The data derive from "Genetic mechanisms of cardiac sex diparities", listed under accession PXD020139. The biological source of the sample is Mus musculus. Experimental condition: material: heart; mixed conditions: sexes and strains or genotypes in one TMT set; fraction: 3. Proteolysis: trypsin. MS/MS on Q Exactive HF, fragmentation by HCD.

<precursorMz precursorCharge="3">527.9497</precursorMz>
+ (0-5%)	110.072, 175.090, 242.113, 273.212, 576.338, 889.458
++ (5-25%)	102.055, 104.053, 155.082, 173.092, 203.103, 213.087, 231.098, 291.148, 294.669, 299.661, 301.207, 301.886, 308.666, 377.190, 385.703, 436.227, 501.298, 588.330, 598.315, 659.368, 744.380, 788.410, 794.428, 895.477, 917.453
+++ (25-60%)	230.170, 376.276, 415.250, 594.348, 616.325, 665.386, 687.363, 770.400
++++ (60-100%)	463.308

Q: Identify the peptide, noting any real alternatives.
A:
1. (tmt)-ANNSATEAMSK(tmt) (almost certain, 99%)

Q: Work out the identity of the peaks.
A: y1 = 376.276 | y2 = 463.308 | y3 = 594.348 | y4 = 665.386 | y5 = 794.428 | y6 = 895.477 | b1 = 301.207 | b2 = 415.250 | b4 = 616.325 | b5 = 687.363 | b6 = 788.410 | b7 = 917.453 | y3-H2O = 576.338 | b4-H2O = 598.315 | b6-H2O = 770.400 | a1 = 273.212 | a3 = 501.298 | a4 = 588.330 | a5 = 659.368 | a7 = 889.458 | AT-H2O internal = 155.082 | AT internal = 173.092 | TE-CO internal = 203.103 | TE-H2O internal = 213.087 | TE internal = 231.098 | immonium E = 102.055 | immonium M = 104.053 | whole tag = 230.170